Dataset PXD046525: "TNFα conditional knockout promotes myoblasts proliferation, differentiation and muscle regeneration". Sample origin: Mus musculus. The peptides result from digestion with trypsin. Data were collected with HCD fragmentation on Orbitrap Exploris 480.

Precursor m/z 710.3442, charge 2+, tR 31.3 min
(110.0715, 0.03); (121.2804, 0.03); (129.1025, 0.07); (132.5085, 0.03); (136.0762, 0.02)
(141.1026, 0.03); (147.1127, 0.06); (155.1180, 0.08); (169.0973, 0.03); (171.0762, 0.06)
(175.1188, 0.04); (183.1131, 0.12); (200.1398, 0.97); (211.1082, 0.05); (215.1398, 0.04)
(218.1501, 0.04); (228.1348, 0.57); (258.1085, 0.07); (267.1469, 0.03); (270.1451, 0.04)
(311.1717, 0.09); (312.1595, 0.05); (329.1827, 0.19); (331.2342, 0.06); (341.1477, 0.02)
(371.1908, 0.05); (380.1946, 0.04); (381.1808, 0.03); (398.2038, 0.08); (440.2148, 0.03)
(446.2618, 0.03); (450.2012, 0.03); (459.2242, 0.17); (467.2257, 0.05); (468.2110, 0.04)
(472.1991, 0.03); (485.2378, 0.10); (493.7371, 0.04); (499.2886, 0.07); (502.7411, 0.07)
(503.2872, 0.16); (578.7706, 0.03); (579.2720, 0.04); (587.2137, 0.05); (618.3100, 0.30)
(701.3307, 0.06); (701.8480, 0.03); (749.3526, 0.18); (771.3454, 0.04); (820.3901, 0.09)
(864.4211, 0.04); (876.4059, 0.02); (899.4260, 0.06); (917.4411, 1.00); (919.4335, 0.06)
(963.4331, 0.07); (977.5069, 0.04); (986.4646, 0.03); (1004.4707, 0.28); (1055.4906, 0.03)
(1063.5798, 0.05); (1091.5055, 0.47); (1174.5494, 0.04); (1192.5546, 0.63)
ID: NLTSSPAMN(deam)GDLAK
Match confidence: 99%
Close rivals: none
Molecular formula: C58H98N16O23S
Theoretical neutral mass: 1418.6711 Da
Mass error: +1.9 ppm
Cleavages seen: 12 of 13
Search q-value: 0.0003
From protein: 182 kDa tankyrase-1-binding protein (Tnks1bp1, P58871)
Precursor neutral mass: 1418.674 Da
Residues whose order the peaks leave open: N1-L2
Ion assignments:
129.1025  y1-H2O
141.1026  internal PA-CO
147.1127  y1
169.0973  internal PA
200.1398  a2
211.1082  b2-NH3
215.1398  internal LT
218.1501  y2
228.1348  b2
311.1717  b3-H2O
312.1595  b3-NH3
329.1827  b3
331.2342  y3
398.2038  b4-H2O
446.2618  y4
459.2242  y9²⁺
485.2378  b5-H2O
493.7371  y10-H2O²⁺
502.7411  y10²⁺
503.2872  y5
587.2137  internal PAMN(deam)GD
618.3100  y6
749.3526  y7
820.3901  y8
899.4260  y9-H2O
917.4411  y9
986.4646  y10-H2O
1004.4707  y10
1091.5055  y11
1174.5494  y12-H2O
1192.5546  y12